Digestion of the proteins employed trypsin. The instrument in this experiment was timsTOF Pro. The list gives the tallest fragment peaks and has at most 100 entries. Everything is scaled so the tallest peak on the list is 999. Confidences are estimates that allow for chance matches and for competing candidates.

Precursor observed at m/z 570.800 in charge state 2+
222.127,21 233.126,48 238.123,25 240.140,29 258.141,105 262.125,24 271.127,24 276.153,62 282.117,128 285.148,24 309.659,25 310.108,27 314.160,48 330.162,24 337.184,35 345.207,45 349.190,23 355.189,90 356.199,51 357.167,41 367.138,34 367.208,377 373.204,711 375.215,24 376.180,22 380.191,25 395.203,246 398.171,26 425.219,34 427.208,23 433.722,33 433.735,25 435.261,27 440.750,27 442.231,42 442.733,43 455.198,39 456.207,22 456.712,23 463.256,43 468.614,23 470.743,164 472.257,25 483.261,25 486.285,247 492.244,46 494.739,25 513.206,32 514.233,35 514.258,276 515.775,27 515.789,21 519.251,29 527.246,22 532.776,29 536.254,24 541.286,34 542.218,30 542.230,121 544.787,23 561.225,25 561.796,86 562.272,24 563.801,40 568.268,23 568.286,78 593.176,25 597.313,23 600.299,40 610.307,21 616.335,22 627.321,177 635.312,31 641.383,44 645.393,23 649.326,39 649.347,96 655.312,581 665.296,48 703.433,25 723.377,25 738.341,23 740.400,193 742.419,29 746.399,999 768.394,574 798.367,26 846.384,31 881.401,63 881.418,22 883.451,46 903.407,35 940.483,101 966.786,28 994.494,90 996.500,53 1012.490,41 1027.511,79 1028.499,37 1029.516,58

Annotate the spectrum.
{"b3": 258.141, "y2": 276.153, "internal SGH": 282.117, "y3-H2O": 355.189, "y3": 373.204, "b4": 395.203, "y7-NH3++": 433.722, "y7++": 442.231, "y7++ M+1": 442.733, "internal GHPY": 455.198, "y8++": 470.743, "y4": 486.285, "b5": 492.244, "y9++": 514.258, "precursor-H2O++": 561.796, "internal PYLPE": 600.299, "a6": 627.321, "y5": 649.347, "b6": 655.312, "a7": 740.400, "y6": 746.399, "b7": 768.394, "y7": 883.451, "y8": 940.483, "b9": 994.494, "y9": 1027.511}

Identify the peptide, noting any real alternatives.
ISGHPYLPEK
Posterior probability: 0.99

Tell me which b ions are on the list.
b3, b4, b5, b6, b7 and b9.